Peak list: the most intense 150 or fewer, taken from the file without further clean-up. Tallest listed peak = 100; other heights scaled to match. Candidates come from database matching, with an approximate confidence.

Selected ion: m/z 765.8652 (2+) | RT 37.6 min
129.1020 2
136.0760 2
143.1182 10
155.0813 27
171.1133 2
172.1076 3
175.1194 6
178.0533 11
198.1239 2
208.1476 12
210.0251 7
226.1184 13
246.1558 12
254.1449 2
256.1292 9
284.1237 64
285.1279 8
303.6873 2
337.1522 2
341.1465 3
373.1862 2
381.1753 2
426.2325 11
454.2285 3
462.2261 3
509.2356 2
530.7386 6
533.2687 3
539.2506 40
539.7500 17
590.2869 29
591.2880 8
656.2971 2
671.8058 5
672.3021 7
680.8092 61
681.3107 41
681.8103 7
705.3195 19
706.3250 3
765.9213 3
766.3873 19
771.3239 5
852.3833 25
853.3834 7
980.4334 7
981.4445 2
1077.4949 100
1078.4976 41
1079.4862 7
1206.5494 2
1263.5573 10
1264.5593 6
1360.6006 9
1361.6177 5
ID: GLPGEPQFDGASEAR
ID confidence: confident
Monoisotopic mass: 1529.7110 Da
Error: +3.1 ppm
Explained intensity: 87%
Bonds covered: 12 of 14
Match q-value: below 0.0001
From protein: Exodeoxyribonuclease III (RAM_14110, A0A9R0U891)
Species: Amycolatopsis mediterranei
Order taken from the database: G1-L2, S12-E13
Explained peaks:
mz,ion
143.1182,a_2
155.0813,int PG
171.1133,b_2
175.1194,y_1
198.1239,int PQ-28
226.1184,int PQ
246.1558,y_2
284.1237,int PGE
285.1279,int PGE 13C
373.1862,int PQF
381.1753,int PGEP
426.2325,a_5
454.2285,b_5
462.2261,y_4
509.2356,int PGEPQ
530.7386,y_10-17(2+)
533.2687,y_5
539.2506,y_10(2+)
539.7500,y_10(2+) 13C
590.2869,y_6
591.2880,y_6 13C
671.8058,y_13-18(2+)
672.3021,y_13-17(2+)
680.8092,y_13(2+)
681.3107,y_13(2+) 13C
681.8103,y_13(2+) 13C2
705.3195,y_7
706.3250,y_7 13C
852.3833,y_8
853.3834,y_8 13C
980.4334,y_9
981.4445,y_9 13C
1077.4949,y_10
1078.4976,y_10 13C
1206.5494,y_11
1263.5573,y_12
1264.5593,y_12 13C
1360.6006,y_13

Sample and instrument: The sample was sourced from Amycolatopsis mediterranei S699. Sample details: material: cells. Proteins were subjected to digestion with trypsin. The mass spectrometer was Q Exactive.